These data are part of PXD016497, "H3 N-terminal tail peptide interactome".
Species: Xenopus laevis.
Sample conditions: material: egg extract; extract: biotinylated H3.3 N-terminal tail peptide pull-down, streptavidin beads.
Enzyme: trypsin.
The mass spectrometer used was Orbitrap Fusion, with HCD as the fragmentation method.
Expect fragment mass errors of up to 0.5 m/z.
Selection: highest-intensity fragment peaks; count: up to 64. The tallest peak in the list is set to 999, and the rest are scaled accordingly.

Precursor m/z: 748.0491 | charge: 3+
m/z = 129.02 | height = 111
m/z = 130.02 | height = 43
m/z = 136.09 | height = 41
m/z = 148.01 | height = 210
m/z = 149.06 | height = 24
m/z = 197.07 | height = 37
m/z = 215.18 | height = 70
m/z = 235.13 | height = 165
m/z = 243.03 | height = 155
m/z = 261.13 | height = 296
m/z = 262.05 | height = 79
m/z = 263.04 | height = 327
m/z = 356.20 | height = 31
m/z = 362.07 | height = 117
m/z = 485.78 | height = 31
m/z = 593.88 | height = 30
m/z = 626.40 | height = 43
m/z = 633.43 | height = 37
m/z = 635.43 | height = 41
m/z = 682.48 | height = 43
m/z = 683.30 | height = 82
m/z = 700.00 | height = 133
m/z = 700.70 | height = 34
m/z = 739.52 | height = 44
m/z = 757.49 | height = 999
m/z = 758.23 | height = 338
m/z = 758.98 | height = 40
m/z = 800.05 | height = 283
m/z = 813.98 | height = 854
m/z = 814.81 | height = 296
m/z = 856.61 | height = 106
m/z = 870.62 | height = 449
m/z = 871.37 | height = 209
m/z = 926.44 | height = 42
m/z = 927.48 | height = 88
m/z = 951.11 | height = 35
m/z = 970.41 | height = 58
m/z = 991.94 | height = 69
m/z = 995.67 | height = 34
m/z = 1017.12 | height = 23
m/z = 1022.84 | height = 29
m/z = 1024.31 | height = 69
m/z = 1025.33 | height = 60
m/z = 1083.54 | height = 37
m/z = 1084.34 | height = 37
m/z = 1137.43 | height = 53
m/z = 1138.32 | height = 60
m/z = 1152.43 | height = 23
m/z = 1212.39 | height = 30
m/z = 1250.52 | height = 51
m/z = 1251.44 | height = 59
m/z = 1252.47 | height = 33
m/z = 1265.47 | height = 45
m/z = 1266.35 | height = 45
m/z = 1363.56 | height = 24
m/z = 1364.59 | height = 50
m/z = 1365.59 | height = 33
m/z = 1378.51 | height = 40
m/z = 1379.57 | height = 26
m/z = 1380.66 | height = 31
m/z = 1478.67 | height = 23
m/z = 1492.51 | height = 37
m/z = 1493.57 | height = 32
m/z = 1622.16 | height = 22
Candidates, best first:
1) VYVKPDMHLEGEDLLLEIE (99%)
Modifications: none
Monoisotopic mass: 2241.1239 Da
Intensity explained: 58%
Bonds covered: 13 of 18
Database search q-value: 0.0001
Species: Xenopus laevis
Stretches of unproven order: V1-Y2, K4-H8
Annotation:
136.09  Imm-Y
148.01  y1
235.13  a2
243.03  y2-H2O
261.13  y2
263.04  b2
362.07  b3
485.78  b8++
626.40  b11-H2O++
635.43  b11++
700.00  b12++
757.49  b13++
813.98  b14++
870.62  b15++
927.48  b16++
970.41  b8
1083.54  b9
1212.39  b10
1380.66  b12-H2O